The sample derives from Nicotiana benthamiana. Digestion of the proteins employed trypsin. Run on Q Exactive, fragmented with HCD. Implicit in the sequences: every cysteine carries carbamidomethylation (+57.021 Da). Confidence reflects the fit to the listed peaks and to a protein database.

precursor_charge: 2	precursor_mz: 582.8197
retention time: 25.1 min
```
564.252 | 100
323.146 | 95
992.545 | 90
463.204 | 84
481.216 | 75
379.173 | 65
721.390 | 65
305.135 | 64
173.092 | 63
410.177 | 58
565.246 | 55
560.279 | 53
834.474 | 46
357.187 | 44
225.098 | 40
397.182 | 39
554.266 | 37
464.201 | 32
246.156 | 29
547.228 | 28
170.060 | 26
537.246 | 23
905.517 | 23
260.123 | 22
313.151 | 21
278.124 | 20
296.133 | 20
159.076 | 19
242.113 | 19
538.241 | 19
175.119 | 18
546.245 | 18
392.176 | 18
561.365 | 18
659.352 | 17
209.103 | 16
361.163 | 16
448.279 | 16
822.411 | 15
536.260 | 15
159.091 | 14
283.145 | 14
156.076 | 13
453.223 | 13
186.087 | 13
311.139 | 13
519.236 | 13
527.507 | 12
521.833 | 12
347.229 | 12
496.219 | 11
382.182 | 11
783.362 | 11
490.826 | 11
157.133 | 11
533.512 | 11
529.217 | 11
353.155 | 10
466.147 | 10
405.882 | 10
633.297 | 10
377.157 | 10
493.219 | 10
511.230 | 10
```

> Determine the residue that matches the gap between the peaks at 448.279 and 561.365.
The spacing of 113.086 matches leucine or isoleucine (L/I), whose residue mass is 113.084.

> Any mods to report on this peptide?
No, there is none to report.

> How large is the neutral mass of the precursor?
1163.625 Da, the result of (m/z minus 1.00728) times 2.

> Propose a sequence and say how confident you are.
TASALCLTTVK
Chance of being right: 99%
Close rivals: none in contention

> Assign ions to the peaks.
173.09 (b2); 242.11 (b3-H2O); 260.12 (b3); 313.15 (b4-H2O); 347.23 (y3); 448.28 (y4); 561.37 (y5); 721.39 (y6); 834.47 (y7); 905.52 (y8); 992.55 (y9)

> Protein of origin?
60S ribosomal protein L7a (LOC104222388, A0A1U7VZX4, Nicotiana sylvestris), residues 190 to 200; it is shared, with other genes numbering 4.

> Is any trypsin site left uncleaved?
No.